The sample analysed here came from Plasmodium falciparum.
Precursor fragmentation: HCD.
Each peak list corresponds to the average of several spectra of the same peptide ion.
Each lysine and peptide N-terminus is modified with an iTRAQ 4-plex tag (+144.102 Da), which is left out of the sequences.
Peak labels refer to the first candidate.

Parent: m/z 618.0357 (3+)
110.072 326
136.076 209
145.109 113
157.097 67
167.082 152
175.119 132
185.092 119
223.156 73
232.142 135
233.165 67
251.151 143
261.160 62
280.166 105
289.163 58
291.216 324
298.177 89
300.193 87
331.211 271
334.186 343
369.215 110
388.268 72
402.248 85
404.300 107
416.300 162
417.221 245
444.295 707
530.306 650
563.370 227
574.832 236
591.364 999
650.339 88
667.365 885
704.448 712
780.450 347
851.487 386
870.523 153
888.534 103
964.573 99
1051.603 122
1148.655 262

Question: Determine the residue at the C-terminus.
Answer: R = arginine.

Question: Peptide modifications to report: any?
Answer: Negative.

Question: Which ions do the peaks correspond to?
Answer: 175.119 [y1 +R]; 289.163 [y2 +N]; 417.221 [y3 +Q]; 530.306 [y4 +L]; 667.365 [y5 +H]; 334.186 [y5 2+]; 780.450 [y6 +I]; 851.487 [y7 +A]; 964.573 [y8 +L]; 1051.603 [y9 +S]; 1148.655 [y10 +P]; 574.832 [y10 2+]; 232.142 [b1 +S]; 331.211 [b2 +V]; 444.295 [b3 +L]; 591.364 [b4 +F]; 704.448 [b5 +L]; 888.534 [b7 +PS]; 650.339 [y5-NH3]; 870.523 [b7-H2O]; 416.300 [a3]; 563.370 [a4]; 157.097 [PS-CO internal]; 167.082 [PS-H2O internal]; 185.092 [PS internal]; 223.156 [IH-CO internal]; 233.165 [LF-CO internal]; 251.151 [IH internal]; 261.160 [LF internal]; 280.166 [LPS-H2O internal]; 298.177 [LPS internal]; 369.215 [PSLA internal]; 110.072 [immonium H]; 145.109 [intact tag]

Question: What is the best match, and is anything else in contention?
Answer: SVLFLPSLAIHLQNR
Probability: 99%

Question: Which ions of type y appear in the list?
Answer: y1, y2, y3, y4, y5, y6, y7, y8, y9 and y10.

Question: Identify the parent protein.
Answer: Aspartyl aminopeptidase (M18AAP, Q8I2J3), residues 150 to 164.